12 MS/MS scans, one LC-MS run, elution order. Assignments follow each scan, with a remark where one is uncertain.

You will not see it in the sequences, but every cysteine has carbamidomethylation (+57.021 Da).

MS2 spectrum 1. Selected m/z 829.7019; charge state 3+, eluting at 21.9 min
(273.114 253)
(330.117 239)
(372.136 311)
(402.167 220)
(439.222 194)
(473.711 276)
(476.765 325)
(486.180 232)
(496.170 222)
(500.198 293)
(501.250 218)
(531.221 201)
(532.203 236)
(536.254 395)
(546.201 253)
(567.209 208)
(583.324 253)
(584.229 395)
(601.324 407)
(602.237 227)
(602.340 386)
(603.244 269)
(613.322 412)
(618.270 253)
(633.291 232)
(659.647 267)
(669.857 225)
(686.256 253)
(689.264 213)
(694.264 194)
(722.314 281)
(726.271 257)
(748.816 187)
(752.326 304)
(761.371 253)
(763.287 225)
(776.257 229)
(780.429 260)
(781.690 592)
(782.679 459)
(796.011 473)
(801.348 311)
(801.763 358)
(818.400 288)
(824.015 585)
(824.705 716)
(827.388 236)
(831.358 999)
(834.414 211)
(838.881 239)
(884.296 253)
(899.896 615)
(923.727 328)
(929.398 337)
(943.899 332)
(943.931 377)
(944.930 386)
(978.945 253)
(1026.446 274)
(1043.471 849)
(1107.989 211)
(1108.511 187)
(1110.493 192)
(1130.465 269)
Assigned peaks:
601.324,y5+
476.765,y8++
761.371,y13++
818.400,y14++
978.945,y17++
1043.471,y18++
1107.989,y19++
273.114,b3+
402.167,b4+
602.237,b6+
689.264,b7+
943.899,b17++
583.324,y5-H2O+
584.229,b6-H2O+
824.015,parent-NH3+++
Proposed sequence: SGQEEASYNCHNSAITHLEPSR
Est. probability: 0.70
Observed mass: 2486.084 Da

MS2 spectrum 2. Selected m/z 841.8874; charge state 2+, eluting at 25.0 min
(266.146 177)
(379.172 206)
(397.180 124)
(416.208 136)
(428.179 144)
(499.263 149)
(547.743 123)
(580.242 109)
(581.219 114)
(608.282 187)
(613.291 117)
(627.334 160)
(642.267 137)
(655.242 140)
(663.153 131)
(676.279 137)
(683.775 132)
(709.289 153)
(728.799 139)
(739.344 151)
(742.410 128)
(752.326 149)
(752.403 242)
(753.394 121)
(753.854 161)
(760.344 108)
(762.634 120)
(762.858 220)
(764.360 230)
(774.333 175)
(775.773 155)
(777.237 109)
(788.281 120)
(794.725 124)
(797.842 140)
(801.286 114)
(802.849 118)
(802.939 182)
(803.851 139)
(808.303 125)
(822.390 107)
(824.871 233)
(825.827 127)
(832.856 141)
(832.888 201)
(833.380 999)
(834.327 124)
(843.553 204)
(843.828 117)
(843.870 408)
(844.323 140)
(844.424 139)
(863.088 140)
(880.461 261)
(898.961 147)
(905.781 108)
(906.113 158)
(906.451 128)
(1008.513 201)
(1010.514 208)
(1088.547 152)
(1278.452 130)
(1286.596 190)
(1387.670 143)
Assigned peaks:
752.403,y6+
880.461,y7+
1008.513,y8+
1286.596,y10+
1387.670,y11+
762.858,y12++
397.180,b4+
753.854,y12-H2O++
379.172,b4-H2O+
832.888,parent-H2O++
833.380,parent-NH3++
Proposed sequence: SAHTDYQQTSEFIR
Est. probability: 0.80
Observed mass: 1681.760 Da

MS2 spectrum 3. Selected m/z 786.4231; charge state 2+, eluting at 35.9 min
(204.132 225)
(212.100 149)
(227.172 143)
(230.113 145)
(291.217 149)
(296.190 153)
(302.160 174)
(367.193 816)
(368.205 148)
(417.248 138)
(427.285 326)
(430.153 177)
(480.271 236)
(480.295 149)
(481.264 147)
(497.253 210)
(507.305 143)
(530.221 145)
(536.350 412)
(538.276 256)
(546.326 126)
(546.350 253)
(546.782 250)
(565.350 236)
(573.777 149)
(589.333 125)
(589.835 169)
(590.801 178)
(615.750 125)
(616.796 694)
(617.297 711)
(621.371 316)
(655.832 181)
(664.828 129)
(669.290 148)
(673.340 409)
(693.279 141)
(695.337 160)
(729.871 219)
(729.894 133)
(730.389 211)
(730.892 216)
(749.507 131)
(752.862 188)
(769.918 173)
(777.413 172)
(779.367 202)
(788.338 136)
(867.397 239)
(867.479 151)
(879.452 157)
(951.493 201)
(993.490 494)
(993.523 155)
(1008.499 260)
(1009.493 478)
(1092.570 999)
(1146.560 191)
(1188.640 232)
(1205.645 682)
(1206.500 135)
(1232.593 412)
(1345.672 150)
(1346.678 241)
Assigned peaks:
204.132,y2+
367.193,y3+
951.493,y8+
1008.499,y9+
1232.593,y11+
616.796,y11++
1345.672,y12+
673.340,y12++
729.894,y13++
227.172,b2+
427.285,b4+
621.371,b6+
879.452,b8+
993.490,b9+
497.253,b9++
1092.570,b10+
546.782,b10++
1205.645,b11+
664.828,y12-NH3++
546.350,b5-H2O+
538.276,b10-NH3++
1188.640,b11-NH3+
777.413,parent-H2O++
430.153,internal GEEN
617.297,y11++ M+1
1346.678,y12+ M+1
Proposed sequence: ILLSHGEENVIYGK
Est. probability: 0.99
Formula: C71H114N18O22; Monoisotopic mass: 1570.8355 Da; Backbone bonds with an ion: 11 of 13; Observed mass: 1570.832 Da

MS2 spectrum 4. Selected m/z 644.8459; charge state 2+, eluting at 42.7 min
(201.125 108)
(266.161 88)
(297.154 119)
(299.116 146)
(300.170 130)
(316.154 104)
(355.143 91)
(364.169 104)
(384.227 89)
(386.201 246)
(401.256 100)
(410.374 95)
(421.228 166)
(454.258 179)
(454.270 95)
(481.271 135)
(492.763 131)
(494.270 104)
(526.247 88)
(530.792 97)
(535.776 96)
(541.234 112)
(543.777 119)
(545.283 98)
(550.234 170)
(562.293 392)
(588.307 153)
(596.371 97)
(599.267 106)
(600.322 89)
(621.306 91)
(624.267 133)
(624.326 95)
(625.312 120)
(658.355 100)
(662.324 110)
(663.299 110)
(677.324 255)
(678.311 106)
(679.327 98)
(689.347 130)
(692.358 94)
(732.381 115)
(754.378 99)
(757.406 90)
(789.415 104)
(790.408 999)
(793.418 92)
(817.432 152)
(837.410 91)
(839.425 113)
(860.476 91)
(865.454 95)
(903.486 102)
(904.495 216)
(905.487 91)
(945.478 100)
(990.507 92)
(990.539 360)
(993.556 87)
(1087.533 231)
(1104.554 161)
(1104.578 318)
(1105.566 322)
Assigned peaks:
300.170,y2+
562.293,y4+
677.324,y5+
790.408,y6+
903.486,y7+
990.539,y8+
1104.578,y9+
386.201,b4+
1087.533,y9-NH3+
543.777,y9-H2O++
600.322,y10-H2O++
481.271,b5-H2O+
Proposed sequence: ALNSIIDVYH(+15.99)K
Est. probability: 0.60
Observed mass: 1287.677 Da

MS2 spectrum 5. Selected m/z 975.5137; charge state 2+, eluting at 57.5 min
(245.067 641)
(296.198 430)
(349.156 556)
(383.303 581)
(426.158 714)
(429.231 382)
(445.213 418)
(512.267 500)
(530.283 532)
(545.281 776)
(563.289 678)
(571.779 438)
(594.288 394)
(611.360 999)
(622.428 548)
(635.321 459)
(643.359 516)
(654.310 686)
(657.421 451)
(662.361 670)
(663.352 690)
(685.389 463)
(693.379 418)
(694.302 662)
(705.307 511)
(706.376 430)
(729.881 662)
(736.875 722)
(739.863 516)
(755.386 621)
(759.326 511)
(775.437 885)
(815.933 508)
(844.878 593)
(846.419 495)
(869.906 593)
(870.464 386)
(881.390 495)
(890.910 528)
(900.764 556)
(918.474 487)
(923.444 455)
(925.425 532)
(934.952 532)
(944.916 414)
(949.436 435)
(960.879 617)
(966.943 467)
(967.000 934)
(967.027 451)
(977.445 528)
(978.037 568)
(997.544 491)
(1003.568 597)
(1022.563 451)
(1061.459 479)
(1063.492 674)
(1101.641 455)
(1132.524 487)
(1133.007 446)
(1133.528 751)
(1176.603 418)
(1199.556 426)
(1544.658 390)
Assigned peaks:
846.419,y8+
349.156,b3+
563.289,b5+
662.361,b6+
775.437,b7+
1003.568,b9+
918.474,y17-NH3++
545.281,b5-H2O+
693.379,b13-H2O++
967.000,parent-NH3++
Proposed sequence: PNHTLVLLDTEGLGDVEK
Est. probability: 0.40
Observed mass: 1949.013 Da

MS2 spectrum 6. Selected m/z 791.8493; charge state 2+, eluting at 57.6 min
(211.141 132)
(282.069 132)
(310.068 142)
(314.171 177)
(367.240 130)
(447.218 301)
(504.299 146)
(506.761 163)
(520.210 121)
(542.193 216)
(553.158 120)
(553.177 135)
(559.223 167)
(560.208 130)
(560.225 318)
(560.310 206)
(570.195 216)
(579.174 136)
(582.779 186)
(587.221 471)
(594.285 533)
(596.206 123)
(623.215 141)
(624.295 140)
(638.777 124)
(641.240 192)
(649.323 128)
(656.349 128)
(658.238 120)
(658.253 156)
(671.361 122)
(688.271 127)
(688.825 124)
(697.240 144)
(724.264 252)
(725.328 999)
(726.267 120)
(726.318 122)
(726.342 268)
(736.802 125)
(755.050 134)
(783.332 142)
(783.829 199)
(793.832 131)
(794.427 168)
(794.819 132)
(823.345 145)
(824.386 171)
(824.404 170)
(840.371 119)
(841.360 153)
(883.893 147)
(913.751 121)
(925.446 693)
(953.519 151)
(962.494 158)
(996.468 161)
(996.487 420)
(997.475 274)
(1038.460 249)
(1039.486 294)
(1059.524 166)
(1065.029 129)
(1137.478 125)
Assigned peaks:
447.218,y4+
594.285,y5+
725.328,y6+
824.404,y7+
925.446,y8+
996.487,y9+
587.221,b5+
658.253,b6+
582.779,y10-H2O++
570.195,b5-NH3+
641.240,b6-NH3+
840.371,b8-H2O+
841.360,b8-NH3+
559.223,a5+
783.332,parent-NH3++
783.829,parent-NH3++ M+1
Proposed sequence: GNDNWATVMFN(+0.98)GQK
Est. probability: 0.55
Observed mass: 1581.684 Da

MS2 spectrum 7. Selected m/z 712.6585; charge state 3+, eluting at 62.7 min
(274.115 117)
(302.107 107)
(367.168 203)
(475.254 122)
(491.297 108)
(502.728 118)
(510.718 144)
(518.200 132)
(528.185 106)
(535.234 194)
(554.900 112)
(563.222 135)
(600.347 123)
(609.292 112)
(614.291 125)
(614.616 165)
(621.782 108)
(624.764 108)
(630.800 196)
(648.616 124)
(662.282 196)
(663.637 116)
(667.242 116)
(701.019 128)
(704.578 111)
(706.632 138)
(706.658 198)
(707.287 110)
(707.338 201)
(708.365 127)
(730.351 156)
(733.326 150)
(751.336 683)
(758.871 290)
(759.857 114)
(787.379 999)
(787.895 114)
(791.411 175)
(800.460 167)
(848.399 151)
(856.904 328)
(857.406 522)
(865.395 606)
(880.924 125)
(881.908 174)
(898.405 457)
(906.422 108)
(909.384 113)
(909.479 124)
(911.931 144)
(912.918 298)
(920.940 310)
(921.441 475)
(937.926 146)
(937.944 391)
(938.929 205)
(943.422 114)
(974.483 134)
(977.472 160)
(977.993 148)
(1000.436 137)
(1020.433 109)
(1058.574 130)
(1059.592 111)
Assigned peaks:
865.395,y8+
730.351,y14++
758.871,y15++
787.379,y16++
937.926,y18++
663.637,y19+++
563.222,b4+
274.115,y5-NH3++
621.782,y12-NH3++
706.658,parent-H2O+++
Proposed sequence: FNN(+0.98)WGGSLSLGHPFGATGCR
Est. probability: 0.40
Not ruled out: FN(+0.98)NWGGSLSLGHPFGATGCR 0.15
Observed mass: 2134.954 Da

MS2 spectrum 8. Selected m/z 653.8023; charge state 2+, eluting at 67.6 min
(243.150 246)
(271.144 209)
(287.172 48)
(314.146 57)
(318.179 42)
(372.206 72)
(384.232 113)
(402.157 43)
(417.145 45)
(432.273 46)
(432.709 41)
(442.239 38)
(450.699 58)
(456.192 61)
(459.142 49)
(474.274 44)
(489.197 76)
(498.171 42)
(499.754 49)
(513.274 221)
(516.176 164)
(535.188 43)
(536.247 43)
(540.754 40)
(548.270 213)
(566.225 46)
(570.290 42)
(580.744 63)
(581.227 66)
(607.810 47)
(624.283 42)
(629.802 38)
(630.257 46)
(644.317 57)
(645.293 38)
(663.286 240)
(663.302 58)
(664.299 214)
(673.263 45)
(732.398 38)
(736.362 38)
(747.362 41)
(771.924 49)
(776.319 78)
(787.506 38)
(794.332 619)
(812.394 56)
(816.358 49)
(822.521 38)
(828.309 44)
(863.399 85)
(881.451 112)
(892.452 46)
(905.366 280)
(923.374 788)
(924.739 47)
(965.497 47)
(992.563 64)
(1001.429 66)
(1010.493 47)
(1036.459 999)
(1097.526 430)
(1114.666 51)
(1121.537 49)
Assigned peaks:
548.270,y5+
663.302,y6+
794.332,y7+
923.374,y8+
1036.459,y9+
271.144,b2+
384.232,b3+
513.274,b4+
644.317,b5+
816.358,b7+
776.319,y7-H2O+
905.366,y8-H2O+
243.150,a2+
645.293,parent-NH3++
489.197,internal IEMD
Proposed sequence: (+26.02)-LMIEMDGTENK
Est. probability: 0.85
Monoisotopic mass: 1305.5945 Da; Backbone bonds with an ion: 6 of 10; Observed mass: 1305.590 Da

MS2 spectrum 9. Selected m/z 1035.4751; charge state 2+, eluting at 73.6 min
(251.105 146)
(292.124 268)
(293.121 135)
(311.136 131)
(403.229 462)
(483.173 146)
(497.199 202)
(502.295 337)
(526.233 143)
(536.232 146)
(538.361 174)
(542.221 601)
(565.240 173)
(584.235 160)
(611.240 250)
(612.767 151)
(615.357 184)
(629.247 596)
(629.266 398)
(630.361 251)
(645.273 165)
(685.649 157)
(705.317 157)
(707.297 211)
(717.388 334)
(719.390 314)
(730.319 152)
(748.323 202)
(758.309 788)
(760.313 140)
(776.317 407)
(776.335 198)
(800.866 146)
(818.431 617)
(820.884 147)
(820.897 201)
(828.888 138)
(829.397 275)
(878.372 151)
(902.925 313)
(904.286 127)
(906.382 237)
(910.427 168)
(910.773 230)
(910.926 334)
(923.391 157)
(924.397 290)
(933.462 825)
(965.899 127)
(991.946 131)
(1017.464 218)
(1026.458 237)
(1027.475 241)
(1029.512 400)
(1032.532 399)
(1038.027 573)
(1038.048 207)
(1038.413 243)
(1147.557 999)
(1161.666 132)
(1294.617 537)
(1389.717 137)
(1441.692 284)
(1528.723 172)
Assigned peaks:
403.229,y3+
502.295,y4+
630.361,y5+
717.388,y6+
818.431,y7+
933.462,y8+
1032.532,y9+
1147.557,y10+
1294.617,y11+
1441.692,y12+
1528.723,y13+
828.888,y14++
910.427,y15++
991.946,y16++
251.105,b2+
542.221,b4+
629.247,b5+
776.317,b6+
923.391,b7+
1038.413,b8+
611.240,b5-H2O+
758.309,b6-H2O+
906.382,b7-NH3+
748.323,a6+
1026.458,parent-H2O++
497.199,internal SFFD
829.397,y14++ M+1
910.926,y15++ M+1
Proposed sequence: SYYQSFFDVDTSQVLDR
Est. probability: 0.99
Formula: C93H132N22O32; Monoisotopic mass: 2068.9378 Da; Backbone bonds with an ion: 14 of 16; Observed mass: 2068.936 Da

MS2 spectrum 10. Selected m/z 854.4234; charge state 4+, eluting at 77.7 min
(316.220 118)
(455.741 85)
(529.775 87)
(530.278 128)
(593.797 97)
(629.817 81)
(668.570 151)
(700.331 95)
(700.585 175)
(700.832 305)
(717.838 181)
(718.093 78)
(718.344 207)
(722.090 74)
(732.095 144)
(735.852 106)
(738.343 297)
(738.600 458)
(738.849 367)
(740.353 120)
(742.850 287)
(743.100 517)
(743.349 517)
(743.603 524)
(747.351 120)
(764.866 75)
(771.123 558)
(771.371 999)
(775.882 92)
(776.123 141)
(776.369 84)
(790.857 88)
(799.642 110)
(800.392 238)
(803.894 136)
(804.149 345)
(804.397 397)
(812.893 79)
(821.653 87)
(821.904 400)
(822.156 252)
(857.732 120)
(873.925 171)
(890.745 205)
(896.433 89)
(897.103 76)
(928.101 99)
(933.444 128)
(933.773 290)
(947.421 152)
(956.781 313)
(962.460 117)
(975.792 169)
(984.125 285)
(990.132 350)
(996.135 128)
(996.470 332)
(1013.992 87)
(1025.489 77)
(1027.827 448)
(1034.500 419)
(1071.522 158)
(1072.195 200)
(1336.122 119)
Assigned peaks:
316.220,y3+
455.741,b8++
593.797,b10++
800.392,b14++
873.925,b15++
857.732,b22+++
933.444,b24+++
962.460,b25+++
996.135,b26+++
1071.522,b28+++
933.773,b24+++ M+1
996.470,b26+++ M+1
Proposed sequence: YGVKPHDIFEANDLFENTNHTQVQSTLLAL
Est. probability: 0.85
Formula: C153H232N40O49; Monoisotopic mass: 3413.6892 Da; Backbone bonds with an ion: 10 of 29; Observed mass: 3413.664 Da

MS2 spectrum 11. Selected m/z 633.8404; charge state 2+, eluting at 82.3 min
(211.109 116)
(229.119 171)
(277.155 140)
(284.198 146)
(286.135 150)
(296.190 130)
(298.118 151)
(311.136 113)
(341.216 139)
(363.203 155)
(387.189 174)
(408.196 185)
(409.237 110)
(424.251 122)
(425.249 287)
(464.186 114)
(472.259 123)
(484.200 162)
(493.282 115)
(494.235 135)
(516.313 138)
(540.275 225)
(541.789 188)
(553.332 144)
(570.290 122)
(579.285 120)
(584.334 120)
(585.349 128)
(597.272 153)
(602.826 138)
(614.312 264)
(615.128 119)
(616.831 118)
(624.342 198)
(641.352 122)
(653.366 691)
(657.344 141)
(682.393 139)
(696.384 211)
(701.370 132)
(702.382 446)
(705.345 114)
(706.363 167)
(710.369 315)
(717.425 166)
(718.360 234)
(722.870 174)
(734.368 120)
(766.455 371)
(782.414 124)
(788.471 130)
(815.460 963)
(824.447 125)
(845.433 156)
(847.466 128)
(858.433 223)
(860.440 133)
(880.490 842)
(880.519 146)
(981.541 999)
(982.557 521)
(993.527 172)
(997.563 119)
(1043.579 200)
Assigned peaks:
409.237,y3+
540.275,y4+
653.366,y5+
766.455,y6+
880.490,y7+
981.541,y8+
286.135,b3+
387.189,b4+
614.312,b6+
858.433,b8+
484.200,b5-NH3+
597.272,b6-NH3+
710.369,b7-NH3+
341.216,internal NLL
472.259,internal NLLM
Proposed sequence: N(+0.98)GITNLLMYVK
Est. probability: 0.95
Formula: C57H95N13O17S; Monoisotopic mass: 1265.6690 Da; Backbone bonds with an ion: 6 of 10; Observed mass: 1265.666 Da

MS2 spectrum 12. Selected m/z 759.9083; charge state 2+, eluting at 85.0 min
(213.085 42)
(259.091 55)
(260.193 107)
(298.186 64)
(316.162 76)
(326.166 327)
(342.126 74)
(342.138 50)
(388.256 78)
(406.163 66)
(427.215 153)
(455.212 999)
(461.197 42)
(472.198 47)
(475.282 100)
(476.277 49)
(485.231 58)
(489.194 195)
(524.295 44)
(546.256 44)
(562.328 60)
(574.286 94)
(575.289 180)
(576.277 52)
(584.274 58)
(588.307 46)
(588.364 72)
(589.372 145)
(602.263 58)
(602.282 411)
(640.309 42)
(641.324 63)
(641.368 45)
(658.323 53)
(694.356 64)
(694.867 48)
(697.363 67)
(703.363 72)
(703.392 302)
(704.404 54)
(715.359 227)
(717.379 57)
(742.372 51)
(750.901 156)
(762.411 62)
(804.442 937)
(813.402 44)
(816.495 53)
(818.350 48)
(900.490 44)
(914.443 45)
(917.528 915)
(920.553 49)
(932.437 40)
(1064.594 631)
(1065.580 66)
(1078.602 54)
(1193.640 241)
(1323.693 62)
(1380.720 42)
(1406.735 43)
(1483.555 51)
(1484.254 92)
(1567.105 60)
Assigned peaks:
260.193,y2+
388.256,y3+
475.282,y4+
588.364,y5+
703.392,y6+
804.442,y7+
917.528,y8+
1064.594,y9+
1193.640,y10+
326.166,b3+
455.212,b4+
602.282,b5+
715.359,b6+
900.490,y8-NH3+
524.295,y9-NH3++
588.307,y10-H2O++
584.274,b5-H2O+
697.363,b6-H2O+
427.215,a4+
574.286,a5+
750.901,parent-H2O++
259.091,internal EE
Proposed sequence: (+26.02)-IGEEFLTDLSQLK
Est. probability: 0.85
Monoisotopic mass: 1517.7977 Da; Backbone bonds with an ion: 9 of 12; Observed mass: 1517.802 Da

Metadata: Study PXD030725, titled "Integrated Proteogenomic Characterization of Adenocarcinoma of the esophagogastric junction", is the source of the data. This one is from Homo sapiens. Sample details: material: esophagogastric junction tissue. Enzyme: trypsin. Spectra were acquired on autoflex.